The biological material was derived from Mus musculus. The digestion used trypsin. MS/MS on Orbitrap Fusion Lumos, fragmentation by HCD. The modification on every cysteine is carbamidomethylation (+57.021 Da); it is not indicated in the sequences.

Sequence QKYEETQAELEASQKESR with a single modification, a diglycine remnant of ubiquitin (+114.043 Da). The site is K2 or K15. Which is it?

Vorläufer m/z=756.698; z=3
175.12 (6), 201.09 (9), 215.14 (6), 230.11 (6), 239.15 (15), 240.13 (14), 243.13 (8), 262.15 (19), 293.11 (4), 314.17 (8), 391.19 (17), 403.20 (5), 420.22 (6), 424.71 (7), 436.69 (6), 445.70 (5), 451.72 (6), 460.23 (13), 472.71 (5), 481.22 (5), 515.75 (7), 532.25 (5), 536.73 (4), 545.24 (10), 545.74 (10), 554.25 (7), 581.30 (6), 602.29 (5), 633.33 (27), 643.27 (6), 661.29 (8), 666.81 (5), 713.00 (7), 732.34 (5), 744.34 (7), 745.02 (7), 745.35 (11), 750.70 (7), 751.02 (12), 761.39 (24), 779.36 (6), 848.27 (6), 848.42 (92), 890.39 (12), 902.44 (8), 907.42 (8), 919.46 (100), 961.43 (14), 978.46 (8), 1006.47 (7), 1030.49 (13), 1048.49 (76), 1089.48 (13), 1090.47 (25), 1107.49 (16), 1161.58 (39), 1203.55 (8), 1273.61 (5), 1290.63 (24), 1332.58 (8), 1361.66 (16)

Site assignment: K15 (QKYEETQAELEASQK[GG]ESR). y6 at 848.42, y7 at 919.46 and y8 at 1048.49 will fit K15 but will not fit K2.

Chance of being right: 99%
Annotation: y7 = 919.46; y6 = 848.42; y8 = 1048.49; y9 = 1161.58; y4 = 633.33; b9-NH3 = 1090.47; y5 = 761.39; y10 = 1290.63; y2 = 262.15; y3 = 391.19; y11 = 1361.66; b9 = 1107.49; b2-H2O = 239.15; b8-NH3 = 961.43; b2-NH3 = 240.13; y8-H2O = 1030.49; b9-H2O = 1089.48; y7^2+ = 460.23; b7-NH3 = 890.39; parent-NH3^3+ = 751.02; b9-NH3^2+ = 545.74; b9-H2O^2+ = 545.24; int AE = 201.09; b8 = 978.46; int EL = 243.13; y7-NH3 = 902.44; b5-NH3 = 661.29; b10-NH3 = 1203.55; b7 = 907.42; int AEL = 314.17; b11-NH3 = 1332.58; b9^2+ = 554.25; y6^2+ = 424.71; parent-H2O^3+ = 750.70; y16^2+ = 1006.47; y8-H2O^2+ = 515.75; int TQ = 230.11; y1 = 175.12; b6 = 779.36; b3 = 420.22; int EL-CO = 215.14; y7-NH3^2+ = 451.72; y9^2+ = 581.30; b4-NH3 = 532.25; b7-NH3^2+ = 445.70; b3-NH3 = 403.20; b8-NH3^2+ = 481.22; int YE = 293.11